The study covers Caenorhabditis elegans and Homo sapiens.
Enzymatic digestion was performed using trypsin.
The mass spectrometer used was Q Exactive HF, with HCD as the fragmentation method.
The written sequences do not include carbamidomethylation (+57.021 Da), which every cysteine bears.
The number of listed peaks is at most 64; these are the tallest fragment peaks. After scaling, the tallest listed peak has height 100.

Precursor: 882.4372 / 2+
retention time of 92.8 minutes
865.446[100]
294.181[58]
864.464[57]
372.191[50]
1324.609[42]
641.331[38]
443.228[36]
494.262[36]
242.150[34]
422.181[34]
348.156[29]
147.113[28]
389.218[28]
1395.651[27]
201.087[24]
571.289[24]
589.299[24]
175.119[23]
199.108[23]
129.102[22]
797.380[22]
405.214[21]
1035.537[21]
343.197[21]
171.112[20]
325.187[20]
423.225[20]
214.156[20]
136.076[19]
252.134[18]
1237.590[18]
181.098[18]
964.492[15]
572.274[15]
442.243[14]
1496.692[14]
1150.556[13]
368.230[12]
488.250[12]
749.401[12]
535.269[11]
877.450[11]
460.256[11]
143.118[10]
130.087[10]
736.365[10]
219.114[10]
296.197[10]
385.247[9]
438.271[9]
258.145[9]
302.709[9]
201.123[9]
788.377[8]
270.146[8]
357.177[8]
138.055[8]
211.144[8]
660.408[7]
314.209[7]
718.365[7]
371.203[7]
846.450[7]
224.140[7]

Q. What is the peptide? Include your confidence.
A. GLPTASSDASQTLISCR
Est. probability: 99%

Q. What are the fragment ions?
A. 143.118: a2, 171.112: b2, 175.119: y1, 252.134: internal PTA-H2O, 270.146: internal PTA, 296.197: internal LIS-H2O, 314.209: internal LIS, 325.187: internal QTL-H2O, 343.197: internal QTL, 357.177: internal PTAS, 422.181: y3, 535.269: y4, 749.401: y6, 788.377: y15-H2O++, 797.380: y15++, 877.450: y7, 964.492: y8, 1035.537: y9, 1150.556: y10, 1237.590: y11, 1324.609: y12, 1395.651: y13, 1496.692: y14

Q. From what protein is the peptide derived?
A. Vitellogenin-5 (vit-5, P06125, Caenorhabditis elegans), residues 41 to 57.

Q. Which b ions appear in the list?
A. b2.